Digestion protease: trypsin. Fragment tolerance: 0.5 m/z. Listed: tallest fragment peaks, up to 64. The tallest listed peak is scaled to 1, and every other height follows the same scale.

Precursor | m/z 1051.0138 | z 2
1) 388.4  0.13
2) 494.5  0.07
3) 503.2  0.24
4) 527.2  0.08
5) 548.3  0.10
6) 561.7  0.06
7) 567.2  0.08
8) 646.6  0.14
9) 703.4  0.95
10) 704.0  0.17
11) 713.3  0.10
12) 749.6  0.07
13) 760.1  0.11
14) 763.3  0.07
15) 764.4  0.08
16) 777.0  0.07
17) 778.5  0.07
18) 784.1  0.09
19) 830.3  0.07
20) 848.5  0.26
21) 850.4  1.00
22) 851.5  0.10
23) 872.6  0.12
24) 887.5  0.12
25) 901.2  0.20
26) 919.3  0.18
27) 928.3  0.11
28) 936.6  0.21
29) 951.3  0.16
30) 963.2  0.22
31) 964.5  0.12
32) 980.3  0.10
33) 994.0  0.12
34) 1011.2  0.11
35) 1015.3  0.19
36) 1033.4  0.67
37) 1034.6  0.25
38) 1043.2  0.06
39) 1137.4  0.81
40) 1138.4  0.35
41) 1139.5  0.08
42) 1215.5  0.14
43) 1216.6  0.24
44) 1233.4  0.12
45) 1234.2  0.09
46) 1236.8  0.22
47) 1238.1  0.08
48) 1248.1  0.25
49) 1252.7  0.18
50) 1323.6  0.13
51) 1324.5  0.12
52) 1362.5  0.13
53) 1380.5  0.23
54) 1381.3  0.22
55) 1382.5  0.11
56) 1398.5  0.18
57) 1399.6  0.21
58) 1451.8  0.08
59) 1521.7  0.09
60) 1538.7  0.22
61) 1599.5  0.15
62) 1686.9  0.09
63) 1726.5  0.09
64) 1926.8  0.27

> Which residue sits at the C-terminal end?
R (arginine).

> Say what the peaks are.
850.4 [y7] | 703.4 [y6] | 1137.4 [y10] | 1033.4 [b10-H2O or y9-NH3] | 1138.4 [y10 isotope] | 1926.8 [b18] | 848.5 [b8-NH3] | 503.2 [y4] | 1380.5 [b13-H2O] | 1381.3 [b13-H2O isotope] | 963.2 [y8] | 1538.7 [y14] | 1398.5 [b13] | 388.4 [y3] | 1323.6 [y12] | 1233.4 [b12-H2O] | 1324.5 [y12 isotope] | 964.5 [b9] | 760.1 [b7-H2O] | 851.5 [y7 isotope] | 1521.7 [y14-NH3] | 1234.2 [b12-H2O isotope] | 1451.8 [y13] | 778.5 [b7]

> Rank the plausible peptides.
TVNTFSQSVSSLFGE[Methyl]DNVR
Confidence in the match: 0.85
Could also be: anything else 0.15

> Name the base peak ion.
m/z 850.4 is identified as y7, representing the last 7 residues (FGEDNVR), charge 1+.

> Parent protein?
BRI3-binding protein (BRI3BP, Q8WY22), residues 49 to 67.

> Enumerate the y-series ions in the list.
y3, y4, y6, y7, y8, y10, y12, y13 and y14.